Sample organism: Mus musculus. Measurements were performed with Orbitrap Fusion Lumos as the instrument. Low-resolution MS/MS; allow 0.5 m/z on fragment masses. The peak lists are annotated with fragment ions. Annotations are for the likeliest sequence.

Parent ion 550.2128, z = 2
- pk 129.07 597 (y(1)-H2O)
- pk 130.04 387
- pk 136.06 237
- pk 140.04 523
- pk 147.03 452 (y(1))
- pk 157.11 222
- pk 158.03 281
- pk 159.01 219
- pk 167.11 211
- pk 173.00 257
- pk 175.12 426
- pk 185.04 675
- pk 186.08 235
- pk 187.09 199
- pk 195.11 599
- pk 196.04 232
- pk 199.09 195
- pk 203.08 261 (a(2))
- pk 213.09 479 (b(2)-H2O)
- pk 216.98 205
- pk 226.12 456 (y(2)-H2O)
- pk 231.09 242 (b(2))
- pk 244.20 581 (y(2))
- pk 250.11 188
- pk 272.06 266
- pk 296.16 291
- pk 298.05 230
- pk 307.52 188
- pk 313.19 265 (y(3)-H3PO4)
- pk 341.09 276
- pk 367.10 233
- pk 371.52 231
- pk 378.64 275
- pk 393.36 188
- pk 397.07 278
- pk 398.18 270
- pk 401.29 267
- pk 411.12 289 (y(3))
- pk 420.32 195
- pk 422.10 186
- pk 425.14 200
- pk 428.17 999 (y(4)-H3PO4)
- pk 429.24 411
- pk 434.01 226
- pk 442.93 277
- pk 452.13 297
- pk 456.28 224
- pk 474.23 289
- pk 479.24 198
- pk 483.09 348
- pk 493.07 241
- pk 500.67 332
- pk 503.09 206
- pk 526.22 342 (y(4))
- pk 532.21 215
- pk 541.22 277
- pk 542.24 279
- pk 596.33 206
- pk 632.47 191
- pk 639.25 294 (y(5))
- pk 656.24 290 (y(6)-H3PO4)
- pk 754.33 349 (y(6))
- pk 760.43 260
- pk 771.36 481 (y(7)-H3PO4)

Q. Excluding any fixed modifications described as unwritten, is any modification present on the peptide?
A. Yes, it bears phosphorylation on S7.

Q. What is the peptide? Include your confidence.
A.
* ETDDIDS(ph)PK [99%]

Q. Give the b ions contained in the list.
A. b2.

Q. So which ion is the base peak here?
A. The ion y(4)-H3PO4 accounts for m/z 428.17: the last 4 residues (DSPK), charge 1+ after loss of phosphoric acid.